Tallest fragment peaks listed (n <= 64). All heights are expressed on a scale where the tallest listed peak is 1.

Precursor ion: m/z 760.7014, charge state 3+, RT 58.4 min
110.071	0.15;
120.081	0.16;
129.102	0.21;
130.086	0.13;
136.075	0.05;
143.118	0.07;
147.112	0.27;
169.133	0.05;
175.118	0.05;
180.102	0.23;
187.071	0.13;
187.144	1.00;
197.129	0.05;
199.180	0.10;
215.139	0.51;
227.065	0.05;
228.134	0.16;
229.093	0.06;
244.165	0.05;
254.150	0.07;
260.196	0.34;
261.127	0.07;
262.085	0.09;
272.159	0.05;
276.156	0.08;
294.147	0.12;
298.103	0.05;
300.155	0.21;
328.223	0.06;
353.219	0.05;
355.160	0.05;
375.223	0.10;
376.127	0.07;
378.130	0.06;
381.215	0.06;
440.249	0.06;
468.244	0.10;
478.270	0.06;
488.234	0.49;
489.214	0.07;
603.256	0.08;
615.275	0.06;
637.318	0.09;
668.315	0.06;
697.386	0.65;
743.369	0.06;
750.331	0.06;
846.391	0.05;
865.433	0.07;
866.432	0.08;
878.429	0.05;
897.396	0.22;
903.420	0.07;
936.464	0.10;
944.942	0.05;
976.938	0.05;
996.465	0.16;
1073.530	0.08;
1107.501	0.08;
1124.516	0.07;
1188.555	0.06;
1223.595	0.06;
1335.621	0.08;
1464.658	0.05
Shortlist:
1. TLIM(ox)NNLEFDHADIFDDLK, probability 99%
Mods: oxidation on M4
Formula: C101H154N24O34S
Mass error: +1.9 ppm
Share of listed intensity explained: 58%
Cleavages seen: 14 of 18
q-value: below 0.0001
Residues the ladder does not order: T1-L2, N6-L7, D13-I14, F15-D16
Explained peaks:
147.112 → y1
260.196 → y2
375.223 → y3
637.318 → y5
865.433 → y7
936.464 → y8
1073.530 → y9
1188.555 → y10
1335.621 → y11
668.315 → y11(2+)
1464.658 → y12
846.391 → y14(2+)
903.420 → y15(2+)
976.938 → y16(2+)
215.139 → b2
328.223 → b3
129.102 → y1-H2O
130.086 → y1-NH3
944.942 → y16-CH4SO(2+)
197.129 → b2-H2O
187.144 → a2
187.071 → AD internal
228.134 → NL internal
229.093 → NN internal
261.127 → IM(ox) internal
262.085 → M(ox)N internal
300.155 → ADI internal
376.127 → M(ox)NN internal
378.130 → FDD internal
489.214 → IM(ox)NN internal
110.071 → immonium H
120.081 → immonium F
866.432 → y7 isotope

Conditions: The protease here was trypsin. Precursors were fragmented using HCD; instrument: Q Exactive.